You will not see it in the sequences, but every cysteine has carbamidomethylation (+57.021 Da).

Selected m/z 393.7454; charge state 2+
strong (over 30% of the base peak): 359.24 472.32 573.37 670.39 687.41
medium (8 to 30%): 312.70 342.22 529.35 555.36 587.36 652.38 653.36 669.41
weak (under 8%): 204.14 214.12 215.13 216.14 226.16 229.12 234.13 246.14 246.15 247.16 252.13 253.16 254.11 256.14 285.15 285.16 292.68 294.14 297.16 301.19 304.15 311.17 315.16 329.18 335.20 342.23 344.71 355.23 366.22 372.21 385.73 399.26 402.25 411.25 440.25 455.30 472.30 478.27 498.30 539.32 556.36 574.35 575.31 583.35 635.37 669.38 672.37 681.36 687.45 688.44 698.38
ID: VNTLIAR, probability 0.95
Mods: none | Theoretical neutral mass: 785.4759 Da | Precursor mass error: +0.4 ppm | Share of listed intensity explained: 67% | Cleavages seen: 4 of 6 | Source protein: Pyruvate dehydrogenase E1 component subunit beta (CCNA_01800, A0A0H3C950) | Location: 69-75 | Observed mass: 785.476 Da | Residues whose order the peaks leave open: I5-R7
Fragment assignments:
y5: 573.37
y6: 687.41
y4: 472.32
y3: 359.24
y6-NH3: 670.39
y3-NH3: 342.22
y6-H2O: 669.41
y5-H2O: 555.36
b3: 315.16
y4-NH3: 455.30
int TLIA: 399.26
int NTL: 329.18
b2: 214.12
y6-H2O²⁺: 335.20
b3-H2O: 297.16

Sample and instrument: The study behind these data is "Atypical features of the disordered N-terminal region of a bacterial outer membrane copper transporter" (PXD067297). Sample organism: Caulobacter vibrioides NA1000. Sample details: strain: NA1000; medium: PYE. Digestion was done with trypsin. Mass spectrometer used: timsTOF Pro.